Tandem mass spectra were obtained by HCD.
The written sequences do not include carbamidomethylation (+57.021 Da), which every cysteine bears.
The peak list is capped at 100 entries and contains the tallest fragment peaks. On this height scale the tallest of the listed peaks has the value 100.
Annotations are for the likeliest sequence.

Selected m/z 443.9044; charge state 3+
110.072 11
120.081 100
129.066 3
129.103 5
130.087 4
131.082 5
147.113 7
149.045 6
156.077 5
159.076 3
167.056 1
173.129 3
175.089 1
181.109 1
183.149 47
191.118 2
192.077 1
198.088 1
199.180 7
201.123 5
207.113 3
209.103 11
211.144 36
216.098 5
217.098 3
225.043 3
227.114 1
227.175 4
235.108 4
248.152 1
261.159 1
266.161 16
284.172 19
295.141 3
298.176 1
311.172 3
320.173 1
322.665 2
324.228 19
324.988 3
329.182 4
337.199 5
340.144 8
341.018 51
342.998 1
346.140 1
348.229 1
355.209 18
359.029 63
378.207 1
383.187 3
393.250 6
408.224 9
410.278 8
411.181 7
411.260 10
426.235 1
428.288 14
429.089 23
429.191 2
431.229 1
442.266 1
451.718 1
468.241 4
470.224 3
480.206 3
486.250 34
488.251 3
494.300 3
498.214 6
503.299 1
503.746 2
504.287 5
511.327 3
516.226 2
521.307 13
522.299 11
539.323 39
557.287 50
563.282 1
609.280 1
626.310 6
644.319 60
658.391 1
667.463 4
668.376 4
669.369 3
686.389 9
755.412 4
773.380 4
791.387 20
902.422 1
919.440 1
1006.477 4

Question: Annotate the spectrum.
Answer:
* 147.11 = y1 +K
* 284.17 = y2 +H
* 355.21 = y3 +A
* 486.25 = y4 +M
* 557.29 = y5 +A
* 644.32 = y6 +S
* 322.67 = y6 2+
* 791.39 = y7 +F
* 919.44 = y8 +Q
* 1006.48 = y9 +S
* 503.75 = y9 2+
* 211.14 = b2 +PL
* 324.23 = b3 +L
* 411.26 = b4 +S
* 539.32 = b5 +Q
* 686.39 = b6 +F
* 129.10 = y1-H2O
* 130.09 = y1-NH3
* 266.16 = y2-H2O
* 337.20 = y3-H2O
* 468.24 = y4-H2O
* 626.31 = y6-H2O
* 773.38 = y7-H2O
* 902.42 = y8-NH3
* 451.72 = y8-NH3 2+
* 393.25 = b4-H2O
* 521.31 = b5-H2O
* 668.38 = b6-H2O
* 755.41 = b7-H2O
* 183.15 = a2
* 511.33 = a5
* 658.39 = a6
* 131.08 = int. SA-CO
* 159.08 = int. SA
* 173.13 = int. LS-CO
* 181.11 = int. AH-CO
* 198.09 = int. SQ-H2O
* 199.18 = int. LL-CO
* 201.12 = int. LS
* 207.11 = int. FS-CO
* 209.10 = int. AH
* 216.10 = int. SQ
* 217.10 = int. FS-H2O
* 227.18 = int. LL
* 235.11 = int. FS
* 311.17 = int. LSQ-H2O
* 329.18 = int. LSQ
* 340.14 = int. MAH
* 411.18 = int. AMAH
* 442.27 = int. LLSQ
* 110.07 = imm(H)
* 120.08 = imm(F)

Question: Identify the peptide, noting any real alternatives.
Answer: PLLSQFSAMAHK (firm)

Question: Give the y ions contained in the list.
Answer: y1, y2, y3, y4, y5, y6, y7, y8 and y9.

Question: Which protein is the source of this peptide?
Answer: Gem-associated protein 4 (GEMIN4, P57678), residues 177 to 188.